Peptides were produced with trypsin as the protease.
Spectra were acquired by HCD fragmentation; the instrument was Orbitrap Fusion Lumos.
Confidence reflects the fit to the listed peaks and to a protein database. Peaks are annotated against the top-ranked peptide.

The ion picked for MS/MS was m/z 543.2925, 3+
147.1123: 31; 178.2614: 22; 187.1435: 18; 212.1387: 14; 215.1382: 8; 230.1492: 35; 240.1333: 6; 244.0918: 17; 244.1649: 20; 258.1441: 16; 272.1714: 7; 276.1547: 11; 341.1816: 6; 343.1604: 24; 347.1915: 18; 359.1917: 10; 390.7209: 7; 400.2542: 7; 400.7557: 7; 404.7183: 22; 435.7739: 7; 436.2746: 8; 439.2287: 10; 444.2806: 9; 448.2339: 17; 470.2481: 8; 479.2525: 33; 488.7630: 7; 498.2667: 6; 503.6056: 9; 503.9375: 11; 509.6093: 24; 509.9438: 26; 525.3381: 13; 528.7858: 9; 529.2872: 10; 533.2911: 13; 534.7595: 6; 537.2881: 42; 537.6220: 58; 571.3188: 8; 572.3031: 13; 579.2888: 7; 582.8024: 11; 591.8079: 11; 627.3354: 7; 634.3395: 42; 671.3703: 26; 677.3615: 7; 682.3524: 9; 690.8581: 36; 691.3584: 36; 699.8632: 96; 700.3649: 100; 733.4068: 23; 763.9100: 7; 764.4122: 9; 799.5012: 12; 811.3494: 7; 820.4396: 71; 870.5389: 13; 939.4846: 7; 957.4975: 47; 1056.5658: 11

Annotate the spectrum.
y1 = 147.1123 | b2-H2O = 212.1387 | b2 = 230.1492 | internal EN = 244.0918 | y2-H2O = 258.1441 | y2 = 276.1547 | b3-H2O = 341.1816 | internal ENV = 343.1604 | y3 = 347.1915 | b3 = 359.1917 | b7++ = 404.7183 | b8-H2O++ = 439.2287 | b8++ = 448.2339 | y9-H2O++ = 470.2481 | y9++ = 479.2525 | b9-H2O++ = 488.7630 | y14+++ = 509.6093 | y14+++ 13C = 509.9438 | y10++ = 528.7858 | y10++ 13C = 529.2872 | y5 = 533.2911 | prec-H2O+++ = 537.2881 | prec-NH3+++ = 537.6220 | b5 = 572.3031 | b11-H2O++ = 582.8024 | b11++ = 591.8079 | y6 = 634.3395 | b6 = 671.3703 | y13-H2O++ = 690.8581 | y13-H2O++ 13C = 691.3584 | y13++ = 699.8632 | y13++ 13C = 700.3649 | y7 = 733.4068 | y14++ = 763.9100 | y14++ 13C = 764.4122 | y8 = 820.4396 | y9-H2O = 939.4846 | y9 = 957.4975 | y10 = 1056.5658

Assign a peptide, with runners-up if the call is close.
TKENVVHSVTSVAEK
Reliability: confident
Alternative assignments: none in contention